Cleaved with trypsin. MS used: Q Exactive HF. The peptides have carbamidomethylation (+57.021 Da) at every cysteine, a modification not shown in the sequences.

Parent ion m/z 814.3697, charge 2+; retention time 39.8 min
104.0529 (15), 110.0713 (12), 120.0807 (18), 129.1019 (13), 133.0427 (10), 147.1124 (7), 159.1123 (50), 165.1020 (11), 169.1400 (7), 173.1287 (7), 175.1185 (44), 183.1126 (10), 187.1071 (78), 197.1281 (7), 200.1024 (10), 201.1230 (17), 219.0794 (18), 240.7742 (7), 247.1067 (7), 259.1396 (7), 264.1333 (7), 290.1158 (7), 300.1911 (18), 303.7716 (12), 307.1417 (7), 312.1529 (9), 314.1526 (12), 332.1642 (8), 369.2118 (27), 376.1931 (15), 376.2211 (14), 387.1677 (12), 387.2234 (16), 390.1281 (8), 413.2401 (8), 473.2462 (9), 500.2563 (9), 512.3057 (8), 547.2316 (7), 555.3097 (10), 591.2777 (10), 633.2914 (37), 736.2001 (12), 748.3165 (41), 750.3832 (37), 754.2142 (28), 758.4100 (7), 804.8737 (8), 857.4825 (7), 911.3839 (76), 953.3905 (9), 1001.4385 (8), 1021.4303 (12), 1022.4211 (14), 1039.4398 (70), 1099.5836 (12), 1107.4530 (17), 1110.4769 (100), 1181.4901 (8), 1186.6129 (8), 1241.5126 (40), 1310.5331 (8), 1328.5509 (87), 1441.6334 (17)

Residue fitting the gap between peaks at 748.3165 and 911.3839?
The two peaks differ by 163.0674; this matches tyrosine (Y), residue mass 163.0633.

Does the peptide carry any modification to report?
Negative.

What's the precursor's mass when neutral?
(m/z − 1.00728) × 2 = 1626.725 Da.

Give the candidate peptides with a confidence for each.
SVISMAQYDQENSR [99%]

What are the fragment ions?
m/z 104.0529: imm. M
m/z 159.1123: a2+
m/z 173.1287: int IS-CO
m/z 175.1185: y1+
m/z 183.1126: int IS-H2O
m/z 187.1071: b2+
m/z 200.1024: int AQ
m/z 201.1230: int IS
m/z 219.0794: int SM
m/z 290.1158: int SMA
m/z 300.1911: b3+
m/z 314.1526: int ISM-H2O
m/z 332.1642: int ISM
m/z 369.2118: b4-H2O+
m/z 376.1931: y3+
m/z 387.2234: b4+
m/z 500.2563: b5-H2O+
m/z 547.2316: y9-NH3++
m/z 633.2914: y5+
m/z 748.3165: y6+
m/z 911.3839: y7+
m/z 1021.4303: y8-H2O+
m/z 1022.4211: y8-NH3+
m/z 1039.4398: y8+
m/z 1110.4769: y9+
m/z 1241.5126: y10+
m/z 1310.5331: y11-H2O+
m/z 1328.5509: y11+
m/z 1441.6334: y12+

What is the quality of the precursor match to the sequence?
The m/z should be 814.3727 in theory, so the error is -3.6 ppm.